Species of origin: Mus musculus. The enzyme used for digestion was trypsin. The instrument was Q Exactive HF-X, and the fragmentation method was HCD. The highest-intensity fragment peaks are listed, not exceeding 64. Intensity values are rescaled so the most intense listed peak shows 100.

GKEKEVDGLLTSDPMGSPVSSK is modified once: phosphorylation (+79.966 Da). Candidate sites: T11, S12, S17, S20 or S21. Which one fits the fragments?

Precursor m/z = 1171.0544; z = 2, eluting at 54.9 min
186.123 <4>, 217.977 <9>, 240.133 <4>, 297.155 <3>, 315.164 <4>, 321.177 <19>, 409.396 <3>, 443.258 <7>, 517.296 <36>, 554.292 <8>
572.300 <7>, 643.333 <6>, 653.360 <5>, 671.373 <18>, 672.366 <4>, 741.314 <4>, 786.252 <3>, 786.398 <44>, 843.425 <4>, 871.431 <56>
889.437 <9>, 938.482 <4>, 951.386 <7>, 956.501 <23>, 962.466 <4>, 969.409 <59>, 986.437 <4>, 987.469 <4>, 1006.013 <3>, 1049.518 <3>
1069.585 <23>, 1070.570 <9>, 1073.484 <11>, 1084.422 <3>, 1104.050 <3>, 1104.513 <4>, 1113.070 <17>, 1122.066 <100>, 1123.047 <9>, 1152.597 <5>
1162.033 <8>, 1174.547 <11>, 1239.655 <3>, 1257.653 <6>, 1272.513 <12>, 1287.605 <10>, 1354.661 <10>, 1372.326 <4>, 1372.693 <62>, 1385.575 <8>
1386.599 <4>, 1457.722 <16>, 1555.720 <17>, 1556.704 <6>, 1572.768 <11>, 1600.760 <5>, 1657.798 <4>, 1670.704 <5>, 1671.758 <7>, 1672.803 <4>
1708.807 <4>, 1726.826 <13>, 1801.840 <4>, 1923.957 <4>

Modification site S17, peptide GKEKEVDGLLTSDPMGS[Phospho]PVSSK. S17 accounts for y3 at 321.177 and y5 at 517.296, which S20 cannot do. Ion(s) y3 at 321.177 and y5 at 517.296: match for S17, no match for S21. Putting the modification on S17 matches y9 at 969.409, b12 at 1257.653 and b13 at 1372.693; putting it on S12 does not.

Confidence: 0.99
Fragment annotation: b2 = 186.123, b3-H2O = 297.155, b3 = 315.164, y3 = 321.177, b4 = 443.258, y5 = 517.296, b5-H2O = 554.292, b5 = 572.300, y7-H3PO4 = 643.333, b6-H2O = 653.360, b6 = 671.373, y7 = 741.314, b7 = 786.398, b8 = 843.425, y9-H3PO4 = 871.431, b9-H2O = 938.482, y9-H2O = 951.386, b9 = 956.501, y9 = 969.409, b10 = 1069.585, y11-H3PO4 = 1073.484, y10 = 1084.422, prec-H3PO4(2+) = 1122.066, prec-H2O(2+) = 1162.033, y12-H3PO4 = 1174.547, b12-H2O = 1239.655, b12 = 1257.653, y12 = 1272.513, y13-H3PO4 = 1287.605, b13-H2O = 1354.661, b13 = 1372.693, y13 = 1385.575, y15-H3PO4 = 1457.722, y15 = 1555.720, y16-H3PO4 = 1572.768, b15 = 1600.760, b16 = 1657.798, y16 = 1670.704, b17-H3PO4 = 1726.826